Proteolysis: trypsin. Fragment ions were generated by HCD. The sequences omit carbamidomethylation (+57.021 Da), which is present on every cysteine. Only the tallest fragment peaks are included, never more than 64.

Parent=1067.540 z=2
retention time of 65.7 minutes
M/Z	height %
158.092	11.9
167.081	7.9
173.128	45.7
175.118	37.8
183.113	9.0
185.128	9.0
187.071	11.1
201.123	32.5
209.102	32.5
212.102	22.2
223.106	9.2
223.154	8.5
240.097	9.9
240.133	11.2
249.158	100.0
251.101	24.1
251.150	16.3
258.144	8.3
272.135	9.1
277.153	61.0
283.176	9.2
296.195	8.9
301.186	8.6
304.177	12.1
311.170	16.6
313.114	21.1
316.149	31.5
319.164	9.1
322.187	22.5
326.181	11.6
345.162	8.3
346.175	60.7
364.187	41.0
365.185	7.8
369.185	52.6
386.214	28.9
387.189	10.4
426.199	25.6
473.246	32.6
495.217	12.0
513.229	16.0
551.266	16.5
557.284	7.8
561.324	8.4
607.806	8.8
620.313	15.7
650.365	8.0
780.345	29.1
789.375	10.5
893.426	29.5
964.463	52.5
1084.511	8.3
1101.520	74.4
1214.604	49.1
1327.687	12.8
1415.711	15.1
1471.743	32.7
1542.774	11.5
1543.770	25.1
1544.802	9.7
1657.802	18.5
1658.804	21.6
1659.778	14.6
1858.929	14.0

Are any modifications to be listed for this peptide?
No, none to report.

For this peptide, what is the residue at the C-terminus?
Arginine, symbol R.

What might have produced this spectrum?
1) LYSLDAGSIIHALCFSPNR (very high)

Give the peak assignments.
158.092: y1-NH3 | 173.128: int. SL-CO | 175.118: y1 | 183.113: int. SL-H2O | 185.128: int. AL | 187.071: int. DA | 201.123: int. SL | 209.102: int. HA | 212.102: int. PN | 223.106: int. YS-CO | 223.154: int. IH-CO | 240.133: int. GSI-H2O | 249.158: a2 | 251.101: int. YS | 251.150: int. IH | 258.144: int. GSI | 272.135: y2-NH3 | 277.153: b2 | 316.149: int. SLD | 322.187: int. IHA | 346.175: b3-H2O | 364.187: b3 | 369.185: y3-NH3 | 386.214: y3 | 387.189: int. SLDA | 473.246: y4 | 551.266: y9²⁺ | 607.806: y10²⁺ | 620.313: y5 | 780.345: y6 | 789.375: b8-H2O | 893.426: y7 | 964.463: y8 | 1101.520: y9 | 1214.604: y10 | 1327.687: y11 | 1471.743: y13 | 1542.774: y14 | 1657.802: y15 | 1658.804: y15 M+1

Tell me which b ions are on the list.
b2 and b3.

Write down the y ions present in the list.
y1, y3, y4, y5, y6, y7, y8, y9, y10, y11, y13, y14 and y15.